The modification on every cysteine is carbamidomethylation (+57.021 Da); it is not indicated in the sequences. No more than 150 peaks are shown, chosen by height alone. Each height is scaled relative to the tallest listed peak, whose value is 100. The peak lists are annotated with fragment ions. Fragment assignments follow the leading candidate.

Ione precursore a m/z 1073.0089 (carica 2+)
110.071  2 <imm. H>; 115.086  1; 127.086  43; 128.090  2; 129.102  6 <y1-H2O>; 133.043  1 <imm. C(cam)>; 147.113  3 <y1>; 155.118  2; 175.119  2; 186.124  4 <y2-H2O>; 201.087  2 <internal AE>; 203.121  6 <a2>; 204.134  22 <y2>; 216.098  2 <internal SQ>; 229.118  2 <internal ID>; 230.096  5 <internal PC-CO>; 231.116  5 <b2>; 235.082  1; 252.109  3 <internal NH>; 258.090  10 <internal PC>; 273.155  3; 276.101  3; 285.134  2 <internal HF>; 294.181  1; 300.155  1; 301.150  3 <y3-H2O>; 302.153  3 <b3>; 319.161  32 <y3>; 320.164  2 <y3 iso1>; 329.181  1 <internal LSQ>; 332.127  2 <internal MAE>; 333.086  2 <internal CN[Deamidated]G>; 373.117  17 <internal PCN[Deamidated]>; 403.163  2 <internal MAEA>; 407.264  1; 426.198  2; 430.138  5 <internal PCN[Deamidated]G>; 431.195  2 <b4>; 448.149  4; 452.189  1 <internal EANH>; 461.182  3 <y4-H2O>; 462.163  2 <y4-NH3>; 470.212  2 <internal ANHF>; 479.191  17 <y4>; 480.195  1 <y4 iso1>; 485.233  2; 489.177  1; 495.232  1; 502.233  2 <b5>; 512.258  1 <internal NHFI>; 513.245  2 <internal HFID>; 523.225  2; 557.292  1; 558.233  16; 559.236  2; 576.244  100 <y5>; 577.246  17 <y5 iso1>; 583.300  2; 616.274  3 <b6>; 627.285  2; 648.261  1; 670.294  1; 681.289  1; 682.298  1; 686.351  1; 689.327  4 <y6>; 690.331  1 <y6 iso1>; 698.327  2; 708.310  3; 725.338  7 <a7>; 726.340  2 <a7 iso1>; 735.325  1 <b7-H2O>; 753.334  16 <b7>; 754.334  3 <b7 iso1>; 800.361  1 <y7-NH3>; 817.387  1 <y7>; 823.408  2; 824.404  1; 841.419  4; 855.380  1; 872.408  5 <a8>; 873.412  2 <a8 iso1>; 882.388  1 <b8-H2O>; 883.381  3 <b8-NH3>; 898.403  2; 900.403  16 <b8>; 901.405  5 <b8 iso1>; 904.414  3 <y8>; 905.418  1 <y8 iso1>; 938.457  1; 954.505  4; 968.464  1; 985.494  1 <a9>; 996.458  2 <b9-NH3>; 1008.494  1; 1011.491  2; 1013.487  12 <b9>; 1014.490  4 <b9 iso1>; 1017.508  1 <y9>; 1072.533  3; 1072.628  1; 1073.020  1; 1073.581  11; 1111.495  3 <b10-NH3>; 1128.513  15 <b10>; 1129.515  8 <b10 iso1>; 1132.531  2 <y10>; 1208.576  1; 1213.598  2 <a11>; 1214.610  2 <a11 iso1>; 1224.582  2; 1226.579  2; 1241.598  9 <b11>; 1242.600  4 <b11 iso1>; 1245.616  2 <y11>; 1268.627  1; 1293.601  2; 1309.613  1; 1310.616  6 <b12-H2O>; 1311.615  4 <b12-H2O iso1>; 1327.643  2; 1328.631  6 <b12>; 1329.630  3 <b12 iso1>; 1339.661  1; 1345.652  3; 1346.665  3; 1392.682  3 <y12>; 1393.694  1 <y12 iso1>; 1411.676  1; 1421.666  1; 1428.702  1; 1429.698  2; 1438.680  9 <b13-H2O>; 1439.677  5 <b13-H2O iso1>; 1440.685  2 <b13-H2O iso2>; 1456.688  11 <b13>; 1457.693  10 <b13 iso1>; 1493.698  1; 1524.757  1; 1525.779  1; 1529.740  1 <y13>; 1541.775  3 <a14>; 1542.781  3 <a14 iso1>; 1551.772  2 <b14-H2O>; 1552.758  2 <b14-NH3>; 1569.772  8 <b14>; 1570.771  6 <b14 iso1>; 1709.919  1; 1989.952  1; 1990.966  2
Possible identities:
* VMAEANHFIDLSQIPCN[Deamidated]GK [0.99]
Mods: deamidation on N17 | Calculated mass: 2144.0031 Da | Bond coverage: 17 of 18 | Protein match: UDP-N-acetylglucosamine--peptide N-acetylglucosaminyltransferase 110 kDa subunit (OGT, O15294) | Taxon: Homo sapiens | Observed mass: 2144.003 Da | Order not fixed by the main ion series: V1-M2

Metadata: The biological source of the sample is Homo sapiens. Conditions of this sample: clinical group: histologically normal; time: adult; material: frontal cortex; extract: basic reversed-phase peptide fractionation; method: basic reversed-phase fractionation, LTQ Orbitrap Elite; fraction: 16. Proteins were cut into peptides with trypsin. For these spectra the fragmentation method was HCD.